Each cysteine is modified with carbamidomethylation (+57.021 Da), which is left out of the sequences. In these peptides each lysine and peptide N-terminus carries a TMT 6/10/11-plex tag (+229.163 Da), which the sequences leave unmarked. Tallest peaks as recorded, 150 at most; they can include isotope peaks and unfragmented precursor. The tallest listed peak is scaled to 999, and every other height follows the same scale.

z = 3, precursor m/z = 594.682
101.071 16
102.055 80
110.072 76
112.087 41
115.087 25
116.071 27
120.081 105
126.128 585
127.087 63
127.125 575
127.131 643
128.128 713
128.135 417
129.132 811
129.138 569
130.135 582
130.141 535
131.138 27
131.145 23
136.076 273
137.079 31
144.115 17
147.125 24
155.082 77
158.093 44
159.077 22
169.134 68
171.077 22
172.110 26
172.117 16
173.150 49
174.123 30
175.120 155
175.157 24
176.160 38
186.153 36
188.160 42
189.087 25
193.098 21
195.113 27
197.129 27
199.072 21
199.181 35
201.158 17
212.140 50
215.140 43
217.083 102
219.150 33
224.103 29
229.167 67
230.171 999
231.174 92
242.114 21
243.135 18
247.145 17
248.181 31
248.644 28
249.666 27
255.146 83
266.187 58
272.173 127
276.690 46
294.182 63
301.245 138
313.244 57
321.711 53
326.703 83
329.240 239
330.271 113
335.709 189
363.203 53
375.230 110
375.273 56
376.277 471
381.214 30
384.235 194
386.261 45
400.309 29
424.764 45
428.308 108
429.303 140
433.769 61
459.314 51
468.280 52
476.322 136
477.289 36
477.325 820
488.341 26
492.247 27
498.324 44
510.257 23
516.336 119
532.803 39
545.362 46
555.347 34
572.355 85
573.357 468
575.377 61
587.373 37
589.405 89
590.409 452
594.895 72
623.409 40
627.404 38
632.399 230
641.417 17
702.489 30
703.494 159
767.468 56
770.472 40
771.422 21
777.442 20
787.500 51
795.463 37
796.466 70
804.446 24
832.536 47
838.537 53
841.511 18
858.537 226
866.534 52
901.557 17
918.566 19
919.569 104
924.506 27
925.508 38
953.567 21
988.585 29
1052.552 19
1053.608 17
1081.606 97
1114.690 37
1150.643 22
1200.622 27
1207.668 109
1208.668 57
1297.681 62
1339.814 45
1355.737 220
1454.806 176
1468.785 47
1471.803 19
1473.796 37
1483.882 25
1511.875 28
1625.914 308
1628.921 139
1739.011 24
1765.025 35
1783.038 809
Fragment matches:
102.055,imm. E
112.087,imm. R-NH3
120.081,imm. F
126.128,tag reporter
127.125,tag reporter
127.131,tag reporter
128.128,tag reporter
128.135,tag reporter
129.132,tag reporter
129.138,tag reporter
130.135,tag reporter
130.141,tag reporter
131.138,tag reporter
131.145,tag reporter
136.076,imm. Y
137.079,imm. Y 13C
158.093,y1-NH3
175.120,y1
230.171,whole tag
231.174,whole tag 13C
255.146,y2-NH3
272.173,y2
301.245,a1
329.240,b1
400.309,a2
428.308,b2
575.377,b3
632.399,b4
767.468,a5
770.472,y5-NH3
787.500,y5
795.463,b5
841.511,y6-NH3
858.537,y6
924.506,b6
1150.643,y8
1207.668,y9
1208.668,y9 13C
Likeliest peptide: VVFGYEAGTKPR (confident, 99%)
PTMs: only the fixed ones; Monoisotopic mass: 1781.0241 Da; Matched intensity: 50%; Bonds covered: 9 of 11; From protein: Complex I assembly factor TMEM126B, mitochondrial (TMEM126B, Q8IUX1)

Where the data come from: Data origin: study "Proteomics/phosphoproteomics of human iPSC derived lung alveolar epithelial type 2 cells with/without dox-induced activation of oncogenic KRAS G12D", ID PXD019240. The material is from Homo sapiens. The proteins were cleaved with trypsin. Data were collected on Q Exactive HF-X. Processing: isotope clusters collapsed and converted to charge 1; other peaks left as measured.